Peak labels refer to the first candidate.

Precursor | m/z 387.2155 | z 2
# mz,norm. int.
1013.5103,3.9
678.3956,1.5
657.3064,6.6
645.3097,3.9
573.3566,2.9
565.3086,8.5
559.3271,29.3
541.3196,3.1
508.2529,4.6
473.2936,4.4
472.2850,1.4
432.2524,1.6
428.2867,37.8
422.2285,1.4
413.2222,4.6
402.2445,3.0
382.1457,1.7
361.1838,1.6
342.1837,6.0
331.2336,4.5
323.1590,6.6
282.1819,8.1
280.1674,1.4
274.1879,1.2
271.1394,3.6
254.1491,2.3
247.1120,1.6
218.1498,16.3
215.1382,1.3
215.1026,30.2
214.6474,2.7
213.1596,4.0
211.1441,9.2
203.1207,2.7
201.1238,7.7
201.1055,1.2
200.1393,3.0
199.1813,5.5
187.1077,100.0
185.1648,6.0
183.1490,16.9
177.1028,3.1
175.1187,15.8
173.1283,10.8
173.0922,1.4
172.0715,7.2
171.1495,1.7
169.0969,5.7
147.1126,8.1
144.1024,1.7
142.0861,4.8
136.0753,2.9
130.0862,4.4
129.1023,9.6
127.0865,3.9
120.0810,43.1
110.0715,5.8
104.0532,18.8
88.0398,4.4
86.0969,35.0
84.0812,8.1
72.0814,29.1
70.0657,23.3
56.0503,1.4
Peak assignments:
147.11	y1
218.15	y2
331.23	y3
428.29	y4
214.65	y4^2+
559.33	y5
280.17	y5^2+
215.10	b2
129.10	y1-H2O
130.09	y1-NH3
200.14	y2-H2O
201.12	y2-NH3
88.04	a1
187.11	a2
183.15	int. PL-CO
211.14	int. PL
282.18	int. PLA
342.18	int. MPL
413.22	int. MPLA
70.07	P immonium
72.08	V immonium
84.08	K-NH3 immonium
86.10	L/I immonium
104.05	M immonium
Potential peptides:
1. DVMPLAK (high)
Mods: none
Formula: C34H60N8O10S
Monoisotopic mass: 772.4153 Da
Intensity explained: 68%
Bonds covered: 5 of 6
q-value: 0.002
Precursor neutral mass: 772.416 Da

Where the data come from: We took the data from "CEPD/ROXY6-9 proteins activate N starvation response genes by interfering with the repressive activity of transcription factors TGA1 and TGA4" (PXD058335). Taxon: Arabidopsis thaliana. Proximity labeling (TurboID) was used to identify proteins near the glutaredoxin-like protein ROXY9/CEPD in Arabidopsis roots, to understand how CEPDs activate nitrogen starvation response genes through TGA1/TGA4 transcription factors. Roots from UBQ10:HA2-TurboID-ROXY9 lines (cepd quadruple mutant background) and a UBQ10:HA2-TurboID control line, grown under full-nutrition or full-to-low nitrogen transfer regimes, were biotin-labeled in 4 independent experiments. Roots labeled with 150 µM biotin for 1 h; streptavidin bead enrichment of biotinylated proteins, SDS-PAGE in-gel trypsin digest, C18 StageTip cleanup; nanoLC-MS/MS on Q Exactive HF, DDA top10 HCD. Experimental condition: strain: Col-0; material: root; treatment: biotin 150 µM, 1 h; extract: streptavidin pull-down of biotinylated proteins. Proteins were cut into peptides with trypsin. MS/MS acquired on Q Exactive HF. Note that fragments of known charge are reported as if singly charged.